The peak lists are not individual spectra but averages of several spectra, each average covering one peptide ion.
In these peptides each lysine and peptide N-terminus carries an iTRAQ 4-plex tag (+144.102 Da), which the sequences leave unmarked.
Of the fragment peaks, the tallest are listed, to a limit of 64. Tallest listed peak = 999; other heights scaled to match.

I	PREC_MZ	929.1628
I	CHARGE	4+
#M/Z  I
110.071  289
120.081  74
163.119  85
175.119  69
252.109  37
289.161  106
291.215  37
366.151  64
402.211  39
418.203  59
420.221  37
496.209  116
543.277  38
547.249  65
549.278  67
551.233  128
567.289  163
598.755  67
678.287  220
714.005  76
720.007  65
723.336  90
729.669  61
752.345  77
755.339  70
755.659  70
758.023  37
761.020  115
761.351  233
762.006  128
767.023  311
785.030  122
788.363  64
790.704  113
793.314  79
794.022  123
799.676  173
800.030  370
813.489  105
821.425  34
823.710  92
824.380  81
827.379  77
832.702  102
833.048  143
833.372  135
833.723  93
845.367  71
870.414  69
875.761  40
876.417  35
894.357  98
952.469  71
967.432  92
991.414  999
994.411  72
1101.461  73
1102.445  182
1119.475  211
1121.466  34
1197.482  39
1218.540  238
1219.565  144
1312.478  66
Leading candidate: SSTFSS[Phospho]FDNDIENHLIGGHNVVQPTDMEENR - 0.55 or SSTFS[Phospho]SFDNDIENHLIGGHNVVQPTDMEENR - 0.40
Source protein: TBC1 domain family member 1 (Tbc1d1, Q60949)
Peak annotations for the first candidate: y8 (991.41); imm(H) (110.07); y10 (1218.54); y5 (678.29); y9 (1119.48); y9-NH3 (1102.45); b20³⁺ (799.68); b4 (567.29); b21³⁺ M+1 (833.05); y15-NH3²⁺ (833.37); y9-H2O²⁺ (551.23); y8²⁺ (496.21); y2 (289.16); b21³⁺ (832.70); y7 (894.36); b6-H3PO4 (723.34); y6 (793.31); imm(F) (120.08); y9-H2O (1101.46); y1 (175.12); b7-H3PO4 (870.41); b4-H2O (549.28); b10 (1312.48); y4 (547.25); internal GGHN (366.15); y3 (418.20); b3-H2O (402.21); internal NH (252.11); b3 (420.22)

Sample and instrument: Sampled organism(s): Mus musculus. Tandem mass spectra were obtained by HCD.